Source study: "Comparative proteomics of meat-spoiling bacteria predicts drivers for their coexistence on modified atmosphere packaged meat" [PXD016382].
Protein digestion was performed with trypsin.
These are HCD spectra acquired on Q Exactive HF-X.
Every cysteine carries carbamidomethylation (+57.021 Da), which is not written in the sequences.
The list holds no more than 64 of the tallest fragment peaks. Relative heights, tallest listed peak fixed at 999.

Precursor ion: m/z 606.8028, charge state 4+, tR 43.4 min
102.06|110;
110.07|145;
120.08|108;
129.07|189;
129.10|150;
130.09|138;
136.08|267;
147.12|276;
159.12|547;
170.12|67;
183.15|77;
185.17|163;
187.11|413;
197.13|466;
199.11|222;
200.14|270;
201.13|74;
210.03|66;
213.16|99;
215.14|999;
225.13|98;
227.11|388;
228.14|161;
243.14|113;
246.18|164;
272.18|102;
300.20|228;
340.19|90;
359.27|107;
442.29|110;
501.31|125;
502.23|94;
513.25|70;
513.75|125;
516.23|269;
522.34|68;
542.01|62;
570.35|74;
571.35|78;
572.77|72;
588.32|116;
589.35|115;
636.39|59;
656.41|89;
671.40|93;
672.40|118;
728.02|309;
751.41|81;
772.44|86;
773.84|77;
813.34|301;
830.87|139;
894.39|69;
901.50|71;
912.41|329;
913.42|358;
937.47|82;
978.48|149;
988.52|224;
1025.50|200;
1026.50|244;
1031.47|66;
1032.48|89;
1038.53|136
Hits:
* EIPEIQECHHITGEDNYLVK - 99%
Mods: only the fixed ones
Calculated monoisotopic mass: 2423.1427 Da
Precursor error: +16.2 ppm
Backbone bonds with an ion: 10 of 19
Measured neutral mass: 2423.182 Da
Order not shown by the fragments: E1-I2, I5-I11, G13-E14, D15-N16
Peaks accounted for:
mz,ion
215.14,a2
728.02,y18 3+
147.12,y1
136.08,Y immonium
246.18,y2
129.10,y1-H2O
978.48,y16 2+
110.07,H immonium
130.09,y1-NH3
1038.53,y9
243.14,b2
102.06,a1
359.27,y3
225.13,b2-H2O
340.19,b3
937.47,y8
751.41,y6
522.34,y4